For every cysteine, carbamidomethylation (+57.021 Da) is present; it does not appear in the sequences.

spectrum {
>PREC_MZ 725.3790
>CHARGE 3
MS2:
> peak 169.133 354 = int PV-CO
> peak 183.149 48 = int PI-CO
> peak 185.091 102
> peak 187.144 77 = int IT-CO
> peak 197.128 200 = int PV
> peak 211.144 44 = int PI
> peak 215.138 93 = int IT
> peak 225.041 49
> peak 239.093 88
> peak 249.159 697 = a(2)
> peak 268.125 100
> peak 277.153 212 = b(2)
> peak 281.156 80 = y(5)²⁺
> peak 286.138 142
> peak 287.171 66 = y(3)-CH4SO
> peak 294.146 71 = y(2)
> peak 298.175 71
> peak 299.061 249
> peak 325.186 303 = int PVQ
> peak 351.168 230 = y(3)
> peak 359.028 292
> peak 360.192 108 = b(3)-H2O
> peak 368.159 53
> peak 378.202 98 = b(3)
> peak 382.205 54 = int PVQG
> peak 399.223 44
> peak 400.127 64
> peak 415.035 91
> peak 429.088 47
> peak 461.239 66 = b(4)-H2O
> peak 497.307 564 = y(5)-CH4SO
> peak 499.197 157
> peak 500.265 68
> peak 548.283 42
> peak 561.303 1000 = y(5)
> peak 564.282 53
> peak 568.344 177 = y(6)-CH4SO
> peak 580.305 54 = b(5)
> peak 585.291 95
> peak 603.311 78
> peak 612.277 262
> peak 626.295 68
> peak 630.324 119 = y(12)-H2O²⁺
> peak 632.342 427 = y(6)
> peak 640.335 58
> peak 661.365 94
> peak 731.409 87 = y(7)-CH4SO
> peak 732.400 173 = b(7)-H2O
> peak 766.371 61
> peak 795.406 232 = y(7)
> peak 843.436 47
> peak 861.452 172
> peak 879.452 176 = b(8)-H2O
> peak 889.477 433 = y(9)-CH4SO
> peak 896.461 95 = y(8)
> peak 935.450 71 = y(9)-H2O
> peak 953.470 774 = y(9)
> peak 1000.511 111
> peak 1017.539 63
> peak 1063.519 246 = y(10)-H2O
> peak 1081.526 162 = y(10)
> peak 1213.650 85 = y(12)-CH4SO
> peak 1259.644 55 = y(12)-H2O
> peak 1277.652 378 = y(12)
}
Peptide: YITTTIGFPVQGTYAPIGM(ox)K (confidence 0.99)
PTMs: oxidation on M19 | Elemental formula: C101H156N22O29S | Bonds covered: 12 of 19 | Species: Flavobacterium johnsoniae

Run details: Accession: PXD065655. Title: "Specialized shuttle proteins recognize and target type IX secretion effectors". The sample material stems from Flavobacterium johnsoniae. Sample conditions: strain: CJ1827 (streptomycin-resistant derivative of ATCC 17061); material: cell lysate; medium: Casitone Yeast Extract (CYE); extract: anti-GFP co-immunoprecipitation after DSSO cross-linking. Proteins were subjected to digestion with trypsin. MS used: Q Exactive Plus. Fragments with a clear isotope pattern were recalculated as singly charged ions.